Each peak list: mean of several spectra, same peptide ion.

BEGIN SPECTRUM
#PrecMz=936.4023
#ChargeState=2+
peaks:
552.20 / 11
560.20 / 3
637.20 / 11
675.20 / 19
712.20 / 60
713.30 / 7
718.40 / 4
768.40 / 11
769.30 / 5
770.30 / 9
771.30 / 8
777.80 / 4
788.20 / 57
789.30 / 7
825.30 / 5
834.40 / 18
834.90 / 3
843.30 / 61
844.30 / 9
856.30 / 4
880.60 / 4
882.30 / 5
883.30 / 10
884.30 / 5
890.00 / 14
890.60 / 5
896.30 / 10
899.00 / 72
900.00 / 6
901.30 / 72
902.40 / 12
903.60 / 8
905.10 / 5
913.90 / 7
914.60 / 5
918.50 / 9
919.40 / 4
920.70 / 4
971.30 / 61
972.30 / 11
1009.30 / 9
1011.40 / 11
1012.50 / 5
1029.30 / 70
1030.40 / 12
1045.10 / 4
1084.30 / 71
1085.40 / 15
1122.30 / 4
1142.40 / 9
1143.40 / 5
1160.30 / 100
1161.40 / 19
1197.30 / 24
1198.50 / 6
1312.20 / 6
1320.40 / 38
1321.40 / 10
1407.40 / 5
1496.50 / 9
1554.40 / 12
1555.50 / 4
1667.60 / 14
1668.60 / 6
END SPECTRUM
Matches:
1. TC[Carbamidomethyl]NPSDILQMC[Carbamidomethyl]SFLEG | 99%
Calculated monoisotopic mass: 1870.7900 Da; Backbone bonds with an ion: 11 of 15; Protein match: Ovotransferrin (P02789); Position in protein: 689-704; Taxon: Gallus gallus; Order taken from the database: T1-N3, P4-S5, E15-G16
Assigned peaks: y5 552.20, b5 560.20, b6 675.20, y6 712.20, y6 iso1 713.30, b7-H2O 770.30, b7 788.20, b7 iso1 789.30, y7-H2O 825.30, y7 843.30, y7 iso1 844.30, b8-H2O 883.30, b8 901.30, b8 iso1 902.40, y8 971.30, y8 iso1 972.30, b9-H2O 1011.40, b9-H2O iso1 1012.50, b9 1029.30, b9 iso1 1030.40, y9 1084.30, y9 iso1 1085.40, b10-H2O 1142.40, b10 1160.30, b10 iso1 1161.40, y10 1197.30, y10 iso1 1198.50, b11 1320.40, b11 iso1 1321.40, b12 1407.40, y13 1496.50, b13 1554.40, b13 iso1 1555.50, b14 1667.60, b14 iso1 1668.60

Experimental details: The sample was taken from Gallus gallus. Note that fragmentation was by CID. Fragment tolerance: 0.5 m/z.